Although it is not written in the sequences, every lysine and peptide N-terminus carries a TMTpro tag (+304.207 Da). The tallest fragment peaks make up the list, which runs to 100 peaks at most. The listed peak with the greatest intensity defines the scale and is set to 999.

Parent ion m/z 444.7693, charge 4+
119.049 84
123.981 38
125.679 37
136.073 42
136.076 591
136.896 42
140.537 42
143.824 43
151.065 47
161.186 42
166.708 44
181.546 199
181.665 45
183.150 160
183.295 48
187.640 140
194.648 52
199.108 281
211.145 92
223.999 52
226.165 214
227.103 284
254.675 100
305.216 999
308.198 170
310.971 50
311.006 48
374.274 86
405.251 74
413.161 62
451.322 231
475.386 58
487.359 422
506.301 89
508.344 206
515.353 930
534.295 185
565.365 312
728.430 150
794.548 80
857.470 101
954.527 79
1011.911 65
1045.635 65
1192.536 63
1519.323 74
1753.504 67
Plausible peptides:
  PLPPLPEYGGK (99%)
Mass error: +0.1 ppm
Matched intensity: 77%
Bond coverage: 7 of 10
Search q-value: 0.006
Taxon: Mus musculus
Peptide ends: one end was not made by the enzyme
Residues whose order the peaks leave open: P1-L2, P3-L5
Peak annotations: y1 (451.322); y1++ (226.165); y2 (508.344); y2++ (254.675); y3 (565.365); y4 (728.430); y5 (857.470); y6 (954.527); b2 (515.353); a1 (374.274); a2 (487.359); internal LP-CO (183.150); internal PE-CO (199.108); internal LP (211.145); internal PE (227.103); internal LPP (308.198); internal PPLP (405.251); internal PPLPE (534.295); immonium Y (136.076); intact tag (305.216)

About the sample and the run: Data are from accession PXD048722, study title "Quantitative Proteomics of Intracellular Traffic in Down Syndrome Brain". Origin (species): Mus musculus. Sample details: strain: Ts65Dn x B6C3F1 offspring; material: cerebral cortex synaptic fraction; extract: Triton-insoluble synaptic fraction. The digesting enzyme was trypsin. Spectra from Orbitrap Fusion.